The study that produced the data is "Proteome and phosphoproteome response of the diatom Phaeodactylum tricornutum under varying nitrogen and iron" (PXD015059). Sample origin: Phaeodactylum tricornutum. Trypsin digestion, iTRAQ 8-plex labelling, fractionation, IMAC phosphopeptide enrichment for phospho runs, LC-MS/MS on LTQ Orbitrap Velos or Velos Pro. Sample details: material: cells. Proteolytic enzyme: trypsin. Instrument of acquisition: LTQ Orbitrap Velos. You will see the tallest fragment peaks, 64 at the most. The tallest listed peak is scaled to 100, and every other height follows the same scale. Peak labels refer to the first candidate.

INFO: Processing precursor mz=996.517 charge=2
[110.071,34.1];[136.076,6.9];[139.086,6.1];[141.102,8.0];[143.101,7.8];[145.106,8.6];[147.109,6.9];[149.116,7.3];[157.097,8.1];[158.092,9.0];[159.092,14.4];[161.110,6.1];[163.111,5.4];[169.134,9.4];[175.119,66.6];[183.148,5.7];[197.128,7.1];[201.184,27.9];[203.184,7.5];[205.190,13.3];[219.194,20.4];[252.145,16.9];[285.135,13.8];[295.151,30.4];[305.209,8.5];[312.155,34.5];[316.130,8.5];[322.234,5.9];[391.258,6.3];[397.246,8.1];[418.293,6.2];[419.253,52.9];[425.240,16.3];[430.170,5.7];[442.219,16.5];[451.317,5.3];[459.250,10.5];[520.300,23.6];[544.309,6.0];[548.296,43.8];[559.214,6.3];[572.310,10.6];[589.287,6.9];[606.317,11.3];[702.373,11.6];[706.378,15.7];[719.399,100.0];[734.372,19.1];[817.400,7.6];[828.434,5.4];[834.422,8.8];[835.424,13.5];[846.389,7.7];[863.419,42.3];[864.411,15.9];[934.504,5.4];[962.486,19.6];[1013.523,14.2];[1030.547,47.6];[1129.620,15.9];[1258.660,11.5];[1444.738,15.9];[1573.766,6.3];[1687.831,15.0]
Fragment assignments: imm(H) at 110.071, y(1)-NH3 at 158.092, imm(W) at 159.092, VP-CO internal at 169.134, y(1) at 175.119, VP internal at 197.128, FH internal at 285.135, y(2)-NH3 at 295.151, PVD internal at 312.155, EW internal at 316.130, a(1) at 391.258, b(1) at 419.253, EVPV internal at 425.240, y(3)-NH3 at 442.219, y(3) at 459.250, a(2) at 520.300, b(2) at 548.296, PVDLF internal at 572.310, y(4)-NH3 at 589.287, y(4) at 606.317, y(5)-NH3 at 702.373, a(3) at 706.378, y(5) at 719.399, b(3) at 734.372, y(6)-NH3 at 817.400, y(6) at 834.422, a(4) at 835.424, b(4)-NH3 at 846.389, b(4) at 863.419, b(5) at 962.486, y(8)-NH3 at 1013.523, y(8) at 1030.547, y(9) at 1129.620, y(10) at 1258.660, y(11) at 1444.738, y(12) at 1573.766
Interpretation: [iTRAQ8plex]-NEWEVPVDLFFHR
Probability correct: 0.99
PTMs: an iTRAQ 8-plex tag on the N-terminus
Theoretical neutral mass: 1991.0208 Da
Explained intensity: 75%
Backbone bonds with an ion: 10 of 12
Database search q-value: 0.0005
Protein: 40S ribosomal protein SA (PTTT1_LOCUS25062, A0A8J9T479)
Taxon: Phaeodactylum tricornutum
Precursor neutral mass: 1991.019 Da